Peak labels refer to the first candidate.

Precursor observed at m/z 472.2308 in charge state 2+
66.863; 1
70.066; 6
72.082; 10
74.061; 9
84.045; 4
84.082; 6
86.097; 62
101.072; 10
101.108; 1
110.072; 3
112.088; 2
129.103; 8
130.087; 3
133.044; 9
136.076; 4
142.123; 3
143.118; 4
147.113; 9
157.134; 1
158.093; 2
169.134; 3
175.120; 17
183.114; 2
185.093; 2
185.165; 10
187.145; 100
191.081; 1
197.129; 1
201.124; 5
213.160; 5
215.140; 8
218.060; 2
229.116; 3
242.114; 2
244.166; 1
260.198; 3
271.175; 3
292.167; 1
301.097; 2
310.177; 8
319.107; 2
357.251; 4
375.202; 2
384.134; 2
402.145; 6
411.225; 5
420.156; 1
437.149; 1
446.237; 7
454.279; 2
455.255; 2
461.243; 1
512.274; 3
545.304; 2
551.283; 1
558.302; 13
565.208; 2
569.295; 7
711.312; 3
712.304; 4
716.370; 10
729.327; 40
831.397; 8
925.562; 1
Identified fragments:
y(1) +K	147.11
y(2) +Y	310.18
y(3) +T	411.23
y(4) +T	512.27
y(5) +G	569.30
y(6) +C[+57.0215]	729.33
b(2) +TI	215.14
y(1)-H2O	129.10
y(1)-NH3	130.09
y(2)-H2O	292.17
y(5)-H2O	551.28
y(6)-H2O	711.31
y(6)-NH3	712.30
b(2)-H2O	197.13
a(1)	74.06
a(2)	187.15
int(C[+57.0215]G)	218.06
int(C[+57.0215]GT-H2O)	301.10
int(C[+57.0215]GT)	319.11
int(C[+57.0215]GTT)	420.16
imm(K-NH3)	84.08
imm(L/I)	86.10
imm(K)	101.11
imm(C(cam))	133.04
imm(Y)	136.08
Proposed peptides:
#1 TIC[+57.0215]GTTYK (0.99)
PTMs: carbamidomethylation on C3
Monoisotopic mass: 942.4481 Da
Intensity explained: 64%
Cleavages seen: 6 of 7
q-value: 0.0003
From protein: Pyruvate kinase (pyk1, A0ABY3YYB1)
Residues: 102-109
Species: Streptomyces rimosus

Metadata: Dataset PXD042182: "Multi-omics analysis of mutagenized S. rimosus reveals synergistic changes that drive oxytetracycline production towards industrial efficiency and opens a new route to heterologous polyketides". Taxonomy: Streptomyces rimosus subsp. rimosus. Sample details: material: cells. The protease here was trypsin. The mass spectrometer was Q Exactive HF. The peak lists were processed by MaxQuant, which moves fragments of known charge to their 1+ m/z.